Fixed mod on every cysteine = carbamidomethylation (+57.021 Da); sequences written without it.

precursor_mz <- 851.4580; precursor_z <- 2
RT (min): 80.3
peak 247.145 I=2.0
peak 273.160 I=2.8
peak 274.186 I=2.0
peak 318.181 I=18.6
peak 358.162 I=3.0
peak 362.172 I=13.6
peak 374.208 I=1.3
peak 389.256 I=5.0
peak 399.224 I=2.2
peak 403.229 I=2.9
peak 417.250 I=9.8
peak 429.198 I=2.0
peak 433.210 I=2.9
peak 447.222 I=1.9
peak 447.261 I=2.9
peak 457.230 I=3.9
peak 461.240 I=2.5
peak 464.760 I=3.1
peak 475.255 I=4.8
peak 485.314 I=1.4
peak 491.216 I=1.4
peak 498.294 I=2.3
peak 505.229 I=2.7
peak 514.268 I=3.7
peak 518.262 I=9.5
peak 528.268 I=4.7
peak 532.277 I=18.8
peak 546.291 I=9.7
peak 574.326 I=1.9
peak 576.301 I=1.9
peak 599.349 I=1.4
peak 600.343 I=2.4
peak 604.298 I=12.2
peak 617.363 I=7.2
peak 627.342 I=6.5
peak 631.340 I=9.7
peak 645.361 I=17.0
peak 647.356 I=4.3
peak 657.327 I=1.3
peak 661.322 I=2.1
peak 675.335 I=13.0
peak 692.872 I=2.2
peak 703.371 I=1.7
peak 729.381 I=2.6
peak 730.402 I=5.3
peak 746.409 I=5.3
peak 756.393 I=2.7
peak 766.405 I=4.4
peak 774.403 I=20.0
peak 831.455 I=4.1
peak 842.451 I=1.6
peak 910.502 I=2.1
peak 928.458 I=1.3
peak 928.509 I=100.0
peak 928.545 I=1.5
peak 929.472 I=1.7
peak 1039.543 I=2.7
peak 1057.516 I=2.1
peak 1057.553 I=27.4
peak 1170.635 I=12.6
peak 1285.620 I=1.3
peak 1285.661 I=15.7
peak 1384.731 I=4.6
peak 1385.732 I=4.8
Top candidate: AVFVDLEPTVIDEVR
Assignment confidence: fairly high, 90%
Molecular formula: C77H124N18O25 | Mass error: +1.7 ppm | Bond coverage: 11 of 14 | Residues whose order the peaks leave open: A1-V2, I11-D12, V14-R15
What each peak is: int(VF) (247.145), y2 (274.186), b3 (318.181), int(DLE) (358.162), int(FVD) (362.172), a4 (389.256), y3 (403.229), b4 (417.250), int(VDLE) (457.230), int(VFVD) (461.240), y8++ (464.760), int(FVDL) (475.255), b5-H2O (514.268), b5 (532.277), a6 (617.363), y5 (631.340), b6 (645.361), y12++ (692.872), y6 (730.402), a7 (746.409), b7-H2O (756.393), y13++ (766.405), b7 (774.403), y7 (831.455), prec-H2O++ (842.451), y8-H2O (910.502), y8 (928.509), y9-H2O (1039.543), y9 (1057.553), y10 (1170.635), y11 (1285.661), y12 (1384.731), y12 13C (1385.732)

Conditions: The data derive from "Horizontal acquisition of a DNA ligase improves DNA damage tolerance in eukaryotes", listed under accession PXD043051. Source species: Adineta vaga. Experimental condition: material: whole animal soluble protein extract. Protease: trypsin. The data come from timsTOF Pro.